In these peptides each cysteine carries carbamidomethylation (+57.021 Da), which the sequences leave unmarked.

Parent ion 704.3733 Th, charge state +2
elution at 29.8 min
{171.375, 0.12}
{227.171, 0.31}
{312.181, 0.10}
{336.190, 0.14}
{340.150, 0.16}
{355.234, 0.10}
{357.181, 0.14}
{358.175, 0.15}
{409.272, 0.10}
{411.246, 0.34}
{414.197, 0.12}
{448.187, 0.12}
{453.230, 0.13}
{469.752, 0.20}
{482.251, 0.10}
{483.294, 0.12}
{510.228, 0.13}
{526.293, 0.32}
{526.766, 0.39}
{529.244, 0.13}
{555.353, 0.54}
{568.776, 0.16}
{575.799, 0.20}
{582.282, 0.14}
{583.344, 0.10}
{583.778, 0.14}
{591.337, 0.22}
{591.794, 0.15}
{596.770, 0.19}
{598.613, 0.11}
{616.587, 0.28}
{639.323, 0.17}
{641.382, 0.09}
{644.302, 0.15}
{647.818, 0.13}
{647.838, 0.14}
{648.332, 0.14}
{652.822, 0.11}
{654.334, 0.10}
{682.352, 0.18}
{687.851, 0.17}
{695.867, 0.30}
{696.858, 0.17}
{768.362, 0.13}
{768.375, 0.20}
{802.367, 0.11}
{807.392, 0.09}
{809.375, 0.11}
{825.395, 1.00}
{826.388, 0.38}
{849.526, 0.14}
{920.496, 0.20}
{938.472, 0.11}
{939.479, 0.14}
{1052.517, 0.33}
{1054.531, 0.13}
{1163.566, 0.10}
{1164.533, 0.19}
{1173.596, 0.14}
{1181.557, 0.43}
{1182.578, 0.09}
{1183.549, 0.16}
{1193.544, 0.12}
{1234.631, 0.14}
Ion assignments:
312.181 → y2 +HR
411.246 → y3 +V
654.334 → y5 +EN
768.375 → y6 +N
825.395 → y7 +G
938.472 → y8 +L
469.752 → y8++
1052.517 → y9 +N
526.766 → y9++
1181.557 → y10 +E
647.838 → y11++ +L
583.344 → b5
807.392 → y7-H2O
1163.566 → y10-H2O
1164.533 → y10-NH3
582.282 → y10-H2O++
639.323 → y11-NH3++
453.230 → b4-NH3
555.353 → a5
695.867 → p-NH3++
414.197 → int. ENLG
Suggested sequence: LLENLGNENVHR
Probability correct: 99%
Close rivals: none
PTMs: none; Calculated monoisotopic mass: 1406.7266 Da; Precursor mass error: +3.8 ppm; Share of listed intensity explained: 44%; Cleavages seen: 9 of 11; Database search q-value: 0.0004; Organism: Homo sapiens; Precursor neutral mass: 1406.732 Da; Specificity: one end was not made by the enzyme

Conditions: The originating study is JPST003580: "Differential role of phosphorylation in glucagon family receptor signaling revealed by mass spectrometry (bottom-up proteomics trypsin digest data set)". Taxonomy: Homo sapiens. Recorded for this sample: strain: FreeStyle 293-F; material: cells; treatment: glucagon (1-29); dose: 1 µM; time: 10 min. Enzyme used for proteolysis: trypsin.